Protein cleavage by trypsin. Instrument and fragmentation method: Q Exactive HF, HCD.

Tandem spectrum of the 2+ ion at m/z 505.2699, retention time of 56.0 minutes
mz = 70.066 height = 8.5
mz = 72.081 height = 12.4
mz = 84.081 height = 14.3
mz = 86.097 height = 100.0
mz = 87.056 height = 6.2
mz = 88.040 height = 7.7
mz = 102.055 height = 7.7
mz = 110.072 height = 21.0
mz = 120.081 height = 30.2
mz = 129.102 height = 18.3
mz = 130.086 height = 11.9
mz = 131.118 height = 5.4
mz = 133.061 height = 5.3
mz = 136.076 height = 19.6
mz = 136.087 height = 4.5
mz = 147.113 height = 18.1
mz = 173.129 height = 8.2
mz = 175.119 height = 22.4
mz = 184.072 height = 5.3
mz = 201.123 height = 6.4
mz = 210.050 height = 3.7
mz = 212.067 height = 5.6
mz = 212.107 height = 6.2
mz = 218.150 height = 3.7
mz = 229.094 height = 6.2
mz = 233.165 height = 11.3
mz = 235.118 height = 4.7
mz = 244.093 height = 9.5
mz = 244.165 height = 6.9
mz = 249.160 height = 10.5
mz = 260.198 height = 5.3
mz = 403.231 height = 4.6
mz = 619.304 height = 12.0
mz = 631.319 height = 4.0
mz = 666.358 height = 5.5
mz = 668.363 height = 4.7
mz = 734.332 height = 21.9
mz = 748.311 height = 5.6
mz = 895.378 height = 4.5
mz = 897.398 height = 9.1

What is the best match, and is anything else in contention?
NNLSSAYLK [98%]

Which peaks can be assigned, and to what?
84.081	imm K-NH3
86.097	imm L/I
87.056	a_1
129.102	y_1-H2O
130.086	y_1-NH3
136.076	imm Y
147.113	y_1
212.067	b_2-NH3
229.094	b_2
260.198	y_2
668.363	y_6

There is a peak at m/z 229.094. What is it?
m/z 229.094 is assigned as b_2, that is, the first 2 residues (NN), charge 1+.

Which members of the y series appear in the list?
y1, y2 and y6.